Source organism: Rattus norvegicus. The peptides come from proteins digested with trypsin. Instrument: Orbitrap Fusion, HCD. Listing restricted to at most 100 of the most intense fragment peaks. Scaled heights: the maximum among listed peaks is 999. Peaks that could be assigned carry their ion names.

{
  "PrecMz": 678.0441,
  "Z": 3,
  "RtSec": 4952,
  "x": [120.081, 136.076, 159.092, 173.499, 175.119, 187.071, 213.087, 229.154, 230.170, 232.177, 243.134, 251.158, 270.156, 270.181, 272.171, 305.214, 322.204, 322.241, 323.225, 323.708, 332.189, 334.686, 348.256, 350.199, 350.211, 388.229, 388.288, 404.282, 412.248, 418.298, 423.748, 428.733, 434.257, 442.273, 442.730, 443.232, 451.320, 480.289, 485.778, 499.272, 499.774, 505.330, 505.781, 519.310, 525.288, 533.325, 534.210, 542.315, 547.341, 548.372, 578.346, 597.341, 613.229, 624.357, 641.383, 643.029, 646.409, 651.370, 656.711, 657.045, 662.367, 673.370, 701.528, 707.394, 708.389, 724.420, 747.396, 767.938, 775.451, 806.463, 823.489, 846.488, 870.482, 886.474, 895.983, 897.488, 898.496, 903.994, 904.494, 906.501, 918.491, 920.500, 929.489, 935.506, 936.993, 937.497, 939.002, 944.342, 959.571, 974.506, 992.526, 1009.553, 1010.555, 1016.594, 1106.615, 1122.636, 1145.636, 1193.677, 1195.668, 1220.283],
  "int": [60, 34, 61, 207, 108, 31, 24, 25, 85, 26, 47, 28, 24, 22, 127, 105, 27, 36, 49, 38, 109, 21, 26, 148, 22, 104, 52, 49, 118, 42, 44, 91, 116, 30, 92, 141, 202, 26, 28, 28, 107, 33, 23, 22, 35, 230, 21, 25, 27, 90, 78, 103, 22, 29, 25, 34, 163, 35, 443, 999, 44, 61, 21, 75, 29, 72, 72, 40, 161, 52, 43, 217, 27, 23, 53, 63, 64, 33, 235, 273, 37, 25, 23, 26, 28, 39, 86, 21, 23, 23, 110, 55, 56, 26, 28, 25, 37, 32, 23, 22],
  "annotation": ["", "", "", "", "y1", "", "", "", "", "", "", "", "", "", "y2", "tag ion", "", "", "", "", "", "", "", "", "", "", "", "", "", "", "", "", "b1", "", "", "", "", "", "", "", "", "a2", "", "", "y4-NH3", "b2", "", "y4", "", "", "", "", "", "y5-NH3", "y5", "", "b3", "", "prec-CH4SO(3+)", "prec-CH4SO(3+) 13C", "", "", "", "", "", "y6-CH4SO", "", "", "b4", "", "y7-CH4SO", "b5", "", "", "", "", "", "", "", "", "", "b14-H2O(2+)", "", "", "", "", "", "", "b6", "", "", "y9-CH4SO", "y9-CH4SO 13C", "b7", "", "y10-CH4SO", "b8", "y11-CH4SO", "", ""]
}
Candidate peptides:
  [+304.2071]-EVLEALGEVM[+15.9949]VNRPR (prob. 0.99)
Precursor error: -0.1 ppm; Intensity explained: 42%; Cleavages seen: 12 of 14; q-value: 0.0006; Order not fixed by the main ion series: V9-M10, N12-R13